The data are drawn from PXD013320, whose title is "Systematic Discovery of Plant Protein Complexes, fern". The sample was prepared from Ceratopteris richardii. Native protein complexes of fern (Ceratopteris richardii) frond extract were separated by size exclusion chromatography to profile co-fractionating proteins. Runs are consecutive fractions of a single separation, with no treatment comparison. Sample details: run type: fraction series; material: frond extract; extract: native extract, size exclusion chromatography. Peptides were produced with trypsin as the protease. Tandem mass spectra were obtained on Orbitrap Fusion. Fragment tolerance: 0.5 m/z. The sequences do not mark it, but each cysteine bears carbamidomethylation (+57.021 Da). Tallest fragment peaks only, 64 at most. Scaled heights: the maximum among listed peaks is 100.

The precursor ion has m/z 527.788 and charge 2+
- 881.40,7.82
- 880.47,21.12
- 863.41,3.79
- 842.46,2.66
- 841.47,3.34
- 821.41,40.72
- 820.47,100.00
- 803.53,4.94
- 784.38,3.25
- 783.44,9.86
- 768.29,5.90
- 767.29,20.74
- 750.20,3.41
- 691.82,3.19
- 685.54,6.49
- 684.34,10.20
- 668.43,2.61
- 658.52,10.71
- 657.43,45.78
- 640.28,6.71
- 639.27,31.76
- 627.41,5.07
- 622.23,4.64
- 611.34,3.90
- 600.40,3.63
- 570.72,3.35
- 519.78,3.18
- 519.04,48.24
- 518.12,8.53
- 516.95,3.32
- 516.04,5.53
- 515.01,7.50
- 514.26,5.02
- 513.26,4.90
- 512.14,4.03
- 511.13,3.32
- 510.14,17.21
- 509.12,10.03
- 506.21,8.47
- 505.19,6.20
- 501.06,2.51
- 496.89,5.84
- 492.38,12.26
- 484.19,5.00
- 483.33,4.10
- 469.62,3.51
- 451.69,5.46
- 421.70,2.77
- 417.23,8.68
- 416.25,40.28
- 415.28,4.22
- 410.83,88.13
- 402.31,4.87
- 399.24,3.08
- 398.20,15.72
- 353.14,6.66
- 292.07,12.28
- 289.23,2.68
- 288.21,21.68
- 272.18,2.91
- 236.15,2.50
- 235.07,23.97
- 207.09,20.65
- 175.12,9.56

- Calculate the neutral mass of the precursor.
  1053.561 Da. Working: subtract the proton mass 1.00728 from the m/z, then multiply by 2.

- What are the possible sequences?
  * AYYQLQLR (confidence 99%)

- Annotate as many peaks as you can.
  * 175.12 = y1
* 207.09 = a2
* 235.07 = b2
* 288.21 = y2
* 398.20 = b3
* 410.83 = y6²⁺
* 416.25 = y3
* 417.23 = y3 13C
* 492.38 = y7²⁺
* 509.12 = b4-NH3
* 519.04 = p-H2O²⁺
* 611.34 = a5
* 622.23 = b5-NH3
* 639.27 = b5
* 640.28 = b5 13C
* 657.43 = y5
* 658.52 = y5 13C
* 767.29 = b6
* 768.29 = b6 13C
* 803.53 = y6-NH3
* 820.47 = y6
* 821.41 = y6 13C
* 863.41 = b7-NH3
* 880.47 = b7
* 881.40 = b7 13C

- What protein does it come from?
  Pesticidal crystal protein domain-containing protein (KP509_03G009700, A0A8T2V4X4), residues 258 to 265 (other genes whose proteins hold it: 2).